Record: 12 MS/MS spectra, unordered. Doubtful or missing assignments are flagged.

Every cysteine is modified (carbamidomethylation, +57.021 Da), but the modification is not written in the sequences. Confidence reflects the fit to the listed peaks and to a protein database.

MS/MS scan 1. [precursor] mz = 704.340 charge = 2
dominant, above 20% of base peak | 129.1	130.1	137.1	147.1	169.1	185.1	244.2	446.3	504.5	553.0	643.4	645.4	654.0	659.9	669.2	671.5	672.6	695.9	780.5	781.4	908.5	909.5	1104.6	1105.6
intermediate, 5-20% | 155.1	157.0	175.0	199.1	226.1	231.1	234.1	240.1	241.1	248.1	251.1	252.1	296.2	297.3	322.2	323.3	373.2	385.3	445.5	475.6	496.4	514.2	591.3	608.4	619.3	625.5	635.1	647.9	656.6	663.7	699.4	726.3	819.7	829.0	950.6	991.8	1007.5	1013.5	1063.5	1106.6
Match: SSEPVQHEESIR[Label:13C(6)15N(4)]
How sure: firm
Modifications: a heavy SILAC label on R12
Species: Homo sapiens
Peak annotations: 147.1 -> a2; 157.0 -> b2-H2O; 175.0 -> b2; 185.1 -> y1; 373.2 -> a4; 385.3 -> y3; 504.5 -> y8++; 514.2 -> y4; 553.0 -> y9++; 643.4 -> y5; 780.5 -> y6; 781.4 -> y6 13C; 908.5 -> y7; 909.5 -> y7 13C; 1007.5 -> y8; 1104.6 -> y9; 1105.6 -> y9 13C

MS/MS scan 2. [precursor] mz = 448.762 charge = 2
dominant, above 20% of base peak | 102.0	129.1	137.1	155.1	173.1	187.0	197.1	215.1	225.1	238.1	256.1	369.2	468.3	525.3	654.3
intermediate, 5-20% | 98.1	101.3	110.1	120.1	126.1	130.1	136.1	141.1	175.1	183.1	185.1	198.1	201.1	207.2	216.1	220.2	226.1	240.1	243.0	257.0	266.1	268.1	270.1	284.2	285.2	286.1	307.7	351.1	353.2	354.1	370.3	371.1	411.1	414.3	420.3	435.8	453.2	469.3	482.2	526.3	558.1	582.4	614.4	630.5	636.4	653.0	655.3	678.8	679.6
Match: ELEGVITK[Label:13C(6)15N(2)]
How sure: firm
Modifications: a heavy SILAC label on K8
Species: Homo sapiens
Peak annotations: 102.0 -> a1; 137.1 -> y1-H2O; 155.1 -> y1; 215.1 -> a2; 225.1 -> b2-H2O; 238.1 -> y2-H2O; 243.0 -> b2; 256.1 -> y2; 354.1 -> b3-H2O; 369.2 -> y3; 370.3 -> y3 13C; 411.1 -> b4-H2O; 468.3 -> y4; 469.3 -> y4 13C; 525.3 -> y5; 526.3 -> y5 13C; 636.4 -> y6-H2O; 654.3 -> y6; 655.3 -> y6 13C

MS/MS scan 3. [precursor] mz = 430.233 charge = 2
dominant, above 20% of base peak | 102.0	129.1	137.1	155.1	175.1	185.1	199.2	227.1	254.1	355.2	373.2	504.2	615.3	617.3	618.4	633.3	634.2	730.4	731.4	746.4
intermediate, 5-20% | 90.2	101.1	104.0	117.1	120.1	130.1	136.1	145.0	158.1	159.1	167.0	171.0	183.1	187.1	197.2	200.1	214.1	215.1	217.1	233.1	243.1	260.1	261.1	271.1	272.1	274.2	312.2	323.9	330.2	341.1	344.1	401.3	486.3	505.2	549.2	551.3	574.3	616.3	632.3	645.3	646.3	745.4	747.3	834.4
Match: LLEMTSR[Label:13C(6)15N(4)]
How sure: firm
Modifications: a heavy SILAC label on R7
Species: Homo sapiens
Peak annotations: 104.0 -> imm M; 167.0 -> y1-H2O; 185.1 -> y1; 199.2 -> a2; 227.1 -> b2; 254.1 -> y2-H2O; 272.1 -> y2; 355.2 -> y3-H2O; 373.2 -> y3; 504.2 -> y4; 505.2 -> y4 13C; 615.3 -> y5-H2O; 633.3 -> y5; 634.2 -> y5 13C; 746.4 -> y6; 747.3 -> y6 13C

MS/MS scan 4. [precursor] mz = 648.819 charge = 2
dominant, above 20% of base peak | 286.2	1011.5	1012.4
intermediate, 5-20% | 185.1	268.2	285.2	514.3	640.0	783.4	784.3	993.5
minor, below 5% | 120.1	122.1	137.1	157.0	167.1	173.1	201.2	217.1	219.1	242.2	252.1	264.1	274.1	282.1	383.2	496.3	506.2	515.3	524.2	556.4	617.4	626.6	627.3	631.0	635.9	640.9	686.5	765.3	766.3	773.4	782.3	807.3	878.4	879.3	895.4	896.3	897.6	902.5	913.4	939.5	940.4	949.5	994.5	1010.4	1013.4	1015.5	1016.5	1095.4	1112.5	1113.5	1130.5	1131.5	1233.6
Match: R[Label:13C(6)15N(4)]DLEGSDIDTR[Label:13C(6)15N(4)]
How sure: firm
Modifications: a heavy SILAC label on R1 and a heavy SILAC label on R11
Species: Homo sapiens
Peak annotations: 167.1 -> y1-H2O; 185.1 -> y1; 268.2 -> y2-H2O; 282.1 -> b2; 286.2 -> y2; 506.2 -> b4-H2O; 514.3 -> y4; 515.3 -> y4 13C; 524.2 -> b4; 640.0 -> precursor-H2O++; 765.3 -> b7-H2O; 773.4 -> y7; 783.4 -> b7; 784.3 -> b7 13C; 896.3 -> b8; 993.5 -> b9-H2O; 1011.5 -> b9; 1012.4 -> b9 13C; 1015.5 -> y9; 1095.4 -> b10-NH3; 1130.5 -> y10; 1131.5 -> y10 13C

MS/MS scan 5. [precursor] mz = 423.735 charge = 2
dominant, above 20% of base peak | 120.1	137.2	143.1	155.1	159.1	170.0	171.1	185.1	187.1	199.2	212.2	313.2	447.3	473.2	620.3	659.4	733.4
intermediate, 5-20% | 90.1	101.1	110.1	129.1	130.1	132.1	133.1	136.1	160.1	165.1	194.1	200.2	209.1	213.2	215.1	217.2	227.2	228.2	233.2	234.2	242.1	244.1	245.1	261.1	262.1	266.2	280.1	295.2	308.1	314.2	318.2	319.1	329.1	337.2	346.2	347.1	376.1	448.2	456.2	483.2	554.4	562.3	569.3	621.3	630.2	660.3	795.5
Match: LLFCTGK[Label:13C(6)15N(2)]
How sure: fair
Other contenders: LIFCTGK[Label:13C(6)15N(2)] - speculative
Leucine and isoleucine cannot be told apart here.
Peak annotations (first sequence): 120.1 -> imm F; 137.2 -> y1-H2O; 155.1 -> y1; 194.1 -> y2-H2O; 199.2 -> a2; 209.1 -> b2-H2O; 212.2 -> y2; 227.2 -> b2; 313.2 -> y3; 346.2 -> a3; 456.2 -> y4-NH3; 473.2 -> y4; 620.3 -> y5; 621.3 -> y5 13C; 733.4 -> y6

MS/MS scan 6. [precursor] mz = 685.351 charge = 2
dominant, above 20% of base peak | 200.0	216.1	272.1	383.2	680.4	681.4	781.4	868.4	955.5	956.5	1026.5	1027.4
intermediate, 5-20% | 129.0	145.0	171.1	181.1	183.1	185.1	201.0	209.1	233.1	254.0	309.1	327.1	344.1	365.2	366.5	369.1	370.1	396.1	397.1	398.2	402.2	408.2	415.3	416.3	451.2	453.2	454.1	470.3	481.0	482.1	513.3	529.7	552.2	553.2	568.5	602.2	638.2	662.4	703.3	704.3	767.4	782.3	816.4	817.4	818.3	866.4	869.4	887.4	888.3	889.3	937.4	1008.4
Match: SGAQASSTPLSPTR[Label:13C(6)15N(4)]
How sure: firm
Modifications: a heavy SILAC label on R14
Species: Homo sapiens
Peak annotations: 145.0 -> b2; 185.1 -> y1; 216.1 -> b3; 327.1 -> b4-NH3; 344.1 -> b4; 365.2 -> y3-H2O; 383.2 -> y3; 397.1 -> b5-H2O; 453.2 -> y4-NH3; 470.3 -> y4; 662.4 -> y6-H2O; 680.4 -> y6; 681.4 -> y6 13C; 781.4 -> y7; 782.3 -> y7 13C; 868.4 -> y8; 869.4 -> y8 13C; 955.5 -> y9; 956.5 -> y9 13C; 1026.5 -> y10; 1027.4 -> y10 13C

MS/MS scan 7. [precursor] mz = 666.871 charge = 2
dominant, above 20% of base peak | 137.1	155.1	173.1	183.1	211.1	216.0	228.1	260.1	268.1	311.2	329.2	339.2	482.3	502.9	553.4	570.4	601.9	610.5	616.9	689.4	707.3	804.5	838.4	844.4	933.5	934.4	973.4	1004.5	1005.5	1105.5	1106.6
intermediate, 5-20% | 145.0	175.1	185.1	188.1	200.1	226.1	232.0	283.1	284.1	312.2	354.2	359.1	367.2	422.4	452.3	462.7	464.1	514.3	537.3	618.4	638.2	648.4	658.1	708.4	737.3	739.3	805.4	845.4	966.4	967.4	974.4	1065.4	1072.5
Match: LNTAEDAK[Label:13C(6)15N(2)]DVIK[Label:13C(6)15N(2)]
How sure: firm
Modifications: a heavy SILAC label on K8 and a heavy SILAC label on K12
Species: Homo sapiens
Peak annotations: 137.1 -> y1-H2O; 155.1 -> y1; 200.1 -> a2; 211.1 -> b2-NH3; 228.1 -> b2; 268.1 -> y2; 311.2 -> b3-H2O; 329.2 -> b3; 367.2 -> y3; 482.3 -> y4; 502.9 -> y9++; 553.4 -> y10++; 610.5 -> y11++; 618.4 -> y5; 689.4 -> y6; 804.5 -> y7; 805.4 -> y7 13C; 933.5 -> y8; 934.4 -> y8 13C; 966.4 -> b9; 1004.5 -> y9; 1005.5 -> y9 13C; 1065.4 -> b10; 1105.5 -> y10; 1106.6 -> y10 13C

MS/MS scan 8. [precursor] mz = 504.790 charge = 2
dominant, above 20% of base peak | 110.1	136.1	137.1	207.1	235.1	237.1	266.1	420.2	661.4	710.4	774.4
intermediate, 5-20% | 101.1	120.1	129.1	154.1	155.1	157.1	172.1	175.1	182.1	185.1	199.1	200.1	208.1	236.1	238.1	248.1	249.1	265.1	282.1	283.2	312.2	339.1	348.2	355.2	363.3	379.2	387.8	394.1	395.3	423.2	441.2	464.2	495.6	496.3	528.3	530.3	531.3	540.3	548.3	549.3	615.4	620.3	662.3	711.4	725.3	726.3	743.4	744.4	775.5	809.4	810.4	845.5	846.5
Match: YALIQHQK[Label:13C(6)15N(2)]
How sure: firm
Modifications: a heavy SILAC label on K8
Peak annotations: 110.1 -> imm H; 155.1 -> y1; 207.1 -> a2; 235.1 -> b2; 265.1 -> y2-H2O; 266.1 -> y2-NH3; 283.2 -> y2; 348.2 -> b3; 387.8 -> y6++; 420.2 -> y3; 423.2 -> y7++; 495.6 -> precursor-H2O++; 531.3 -> y4-NH3; 548.3 -> y4; 549.3 -> y4 13C; 661.4 -> y5; 662.3 -> y5 13C; 726.3 -> b6; 774.4 -> y6; 775.5 -> y6 13C; 845.5 -> y7; 846.5 -> y7 13C

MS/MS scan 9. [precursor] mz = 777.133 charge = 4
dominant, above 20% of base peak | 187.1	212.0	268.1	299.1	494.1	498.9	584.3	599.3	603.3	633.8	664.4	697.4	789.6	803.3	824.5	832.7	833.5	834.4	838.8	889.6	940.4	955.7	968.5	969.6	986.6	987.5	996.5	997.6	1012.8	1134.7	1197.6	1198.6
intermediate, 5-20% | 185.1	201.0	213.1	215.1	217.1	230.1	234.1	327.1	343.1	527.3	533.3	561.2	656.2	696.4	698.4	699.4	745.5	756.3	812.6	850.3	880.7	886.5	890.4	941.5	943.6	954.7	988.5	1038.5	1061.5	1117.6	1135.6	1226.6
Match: K[Label:13C(6)15N(2)]PGPPVLSSDPNMLSNEEAGHHFEQMLK[Label:13C(6)15N(2)]
How sure: firm
Modifications: a heavy SILAC label on K1 and a heavy SILAC label on K28
Species: Homo sapiens
Peak annotations: 217.1 -> b2-NH3; 234.1 -> b2; 268.1 -> y2; 527.3 -> y4; 584.3 -> b6; 599.3 -> b12++; 603.3 -> y10++; 656.2 -> y5; 697.4 -> b7; 698.4 -> b7 13C; 803.3 -> y6; 832.7 -> y14++; 886.5 -> b17++; 889.6 -> y15++; 940.4 -> y7; 941.5 -> y7 13C; 968.5 -> b10-H2O; 986.6 -> b10 or b19++; 1134.7 -> y9; 1135.6 -> y9 13C; 1197.6 -> b12; 1198.6 -> b12 13C

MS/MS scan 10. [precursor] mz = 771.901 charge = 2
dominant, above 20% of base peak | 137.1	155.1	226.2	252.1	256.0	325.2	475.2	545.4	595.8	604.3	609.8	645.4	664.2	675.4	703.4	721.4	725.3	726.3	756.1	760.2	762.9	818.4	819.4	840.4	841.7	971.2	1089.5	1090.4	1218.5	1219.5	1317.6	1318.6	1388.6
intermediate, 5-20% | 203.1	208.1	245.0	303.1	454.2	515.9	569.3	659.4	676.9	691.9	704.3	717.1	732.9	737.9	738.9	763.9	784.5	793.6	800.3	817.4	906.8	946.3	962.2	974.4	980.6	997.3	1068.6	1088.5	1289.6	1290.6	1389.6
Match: R[Label:13C(6)15N(4)]K[Label:13C(6)15N(2)]GDEVDGVDEVAK[Label:13C(6)15N(2)]
How sure: firm
Modifications: a heavy SILAC label on R1, a heavy SILAC label on K2 and a heavy SILAC label on K14
Species: Homo sapiens
Peak annotations: 137.1 -> y1-H2O; 155.1 -> y1; 208.1 -> y2-H2O; 226.2 -> y2; 303.1 -> b2; 325.2 -> y3; 454.2 -> y4; 475.2 -> b4; 545.4 -> b10++; 569.3 -> y5; 604.3 -> b5; 609.8 -> b11++; 659.4 -> b12++; 675.4 -> a6; 703.4 -> b6; 704.3 -> b6 13C; 725.3 -> y7; 726.3 -> y7 13C; 762.9 -> precursor-H2O++; 800.3 -> b7-H2O; 818.4 -> b7; 819.4 -> b7 13C; 840.4 -> y8; 974.4 -> b9; 1068.6 -> y10; 1089.5 -> b10; 1090.4 -> b10 13C; 1218.5 -> b11; 1219.5 -> b11 13C; 1289.6 -> a12; 1317.6 -> b12; 1318.6 -> b12 13C; 1388.6 -> b13; 1389.6 -> b13 13C

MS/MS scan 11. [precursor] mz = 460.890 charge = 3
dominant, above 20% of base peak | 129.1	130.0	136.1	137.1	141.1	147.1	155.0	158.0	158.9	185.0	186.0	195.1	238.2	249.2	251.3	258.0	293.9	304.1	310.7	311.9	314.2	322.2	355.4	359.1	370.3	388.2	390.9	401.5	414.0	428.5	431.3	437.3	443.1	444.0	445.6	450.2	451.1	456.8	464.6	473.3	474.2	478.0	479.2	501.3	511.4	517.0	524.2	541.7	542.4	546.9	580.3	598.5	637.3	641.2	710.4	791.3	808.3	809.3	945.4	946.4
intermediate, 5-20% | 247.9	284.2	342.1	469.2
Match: NAIHHGNWEHR[Label:13C(6)15N(4)]
How sure: firm
Modifications: a heavy SILAC label on R11
Species: Homo sapiens
Peak annotations: 158.0 -> a2; 158.9 -> imm W; 185.0 -> y1; 304.1 -> y2-H2O; 322.2 -> y2; 456.8 -> b8-H2O++; 473.3 -> y7++; 541.7 -> y8++; 598.5 -> y9++ or b10++; 637.3 -> y4; 791.3 -> y6-NH3; 808.3 -> y6; 809.3 -> y6 13C; 945.4 -> y7; 946.4 -> y7 13C

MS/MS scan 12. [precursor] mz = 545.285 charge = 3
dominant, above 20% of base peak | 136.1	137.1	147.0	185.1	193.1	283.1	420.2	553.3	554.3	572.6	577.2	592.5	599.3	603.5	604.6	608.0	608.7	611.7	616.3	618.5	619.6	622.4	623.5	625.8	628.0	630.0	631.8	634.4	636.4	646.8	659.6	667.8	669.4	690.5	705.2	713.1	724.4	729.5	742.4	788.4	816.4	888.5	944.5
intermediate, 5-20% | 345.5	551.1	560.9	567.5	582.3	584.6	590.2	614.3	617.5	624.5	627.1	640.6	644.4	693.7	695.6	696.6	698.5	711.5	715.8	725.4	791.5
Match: PGQHPAASPTHPSAIR[Label:13C(6)15N(4)]
How sure: firm
Modifications: a heavy SILAC label on R16
Species: Homo sapiens
Peak annotations: 185.1 -> y1; 283.1 -> b3; 420.2 -> b4; 553.3 -> y5; 554.3 -> y5 13C; 608.0 -> y12++; 690.5 -> y6; 791.5 -> y7; 888.5 -> y8; 944.5 -> b10

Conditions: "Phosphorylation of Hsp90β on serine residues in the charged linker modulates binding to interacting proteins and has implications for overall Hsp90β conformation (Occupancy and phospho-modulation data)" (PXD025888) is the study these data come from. Organism of origin: Homo sapiens. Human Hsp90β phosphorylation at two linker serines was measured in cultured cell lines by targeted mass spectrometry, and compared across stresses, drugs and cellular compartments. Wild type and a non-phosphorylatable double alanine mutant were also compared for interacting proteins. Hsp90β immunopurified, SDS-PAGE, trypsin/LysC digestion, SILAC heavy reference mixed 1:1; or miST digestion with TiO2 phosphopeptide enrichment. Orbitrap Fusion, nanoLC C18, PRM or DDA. Acquisition was done on Orbitrap Fusion. MS2 resolution: low (0.5 m/z tolerance).